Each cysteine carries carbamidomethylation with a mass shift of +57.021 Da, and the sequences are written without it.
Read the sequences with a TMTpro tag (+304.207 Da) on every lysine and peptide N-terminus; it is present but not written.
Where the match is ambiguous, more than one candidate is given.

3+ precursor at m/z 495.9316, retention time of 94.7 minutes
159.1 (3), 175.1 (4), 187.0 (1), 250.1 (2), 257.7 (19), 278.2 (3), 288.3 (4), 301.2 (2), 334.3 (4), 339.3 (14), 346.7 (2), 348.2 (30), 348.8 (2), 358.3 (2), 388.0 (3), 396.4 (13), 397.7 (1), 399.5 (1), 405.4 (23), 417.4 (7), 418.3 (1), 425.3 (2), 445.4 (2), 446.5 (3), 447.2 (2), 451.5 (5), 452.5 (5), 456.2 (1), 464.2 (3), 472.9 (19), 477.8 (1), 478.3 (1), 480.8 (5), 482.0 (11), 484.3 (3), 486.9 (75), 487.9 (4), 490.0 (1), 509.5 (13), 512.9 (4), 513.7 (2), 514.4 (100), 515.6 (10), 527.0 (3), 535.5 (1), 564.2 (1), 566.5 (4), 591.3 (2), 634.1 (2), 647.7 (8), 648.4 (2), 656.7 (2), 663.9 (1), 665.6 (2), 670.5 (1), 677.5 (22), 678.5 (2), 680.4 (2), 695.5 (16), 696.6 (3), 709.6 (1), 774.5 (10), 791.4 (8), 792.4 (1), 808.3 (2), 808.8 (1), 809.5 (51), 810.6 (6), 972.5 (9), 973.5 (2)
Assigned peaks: y4+ = 514.4, b5++ = 486.9, b4+ = 809.5, b3++ = 348.2, b4++ = 405.4, y5+ = 677.5, y4++ = 257.7, b3+ = 695.5, y5++ = 339.3, y6++ or b4-H2O++ = 396.4, y8-NH3++ or b2+ = 509.5, y4+ iso1 = 515.6, y6-NH3+ = 774.5, b5+ = 972.5, y6+ = 791.4, y3+ = 417.4, b4+ iso1 = 810.6, b1+ = 452.5, y1+ = 175.1, y2+ = 288.3, imm W = 159.1, b3+ iso1 = 696.6, b5+ iso1 = 973.5, y5+ iso1 = 678.5, y3+ iso1 = 418.3, y6+ iso1 = 792.4
Call: FGWNYPEIR, 99%
Modified residues: only the fixed ones; Taxon: Mus musculus; Neutral mass: 1484.773 Da

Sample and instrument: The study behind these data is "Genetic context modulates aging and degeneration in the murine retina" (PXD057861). Origin (species): Mus musculus. Experimental condition: material: retina; mixed conditions: nine mouse strains at 4, 12 and 18 months, both sexes, plus pooled carrier channel. Enzyme used for proteolysis: trypsin. Acquisition details: instrument Orbitrap Eclipse, fragmentation CID. Expect fragment mass errors of up to 0.5 m/z.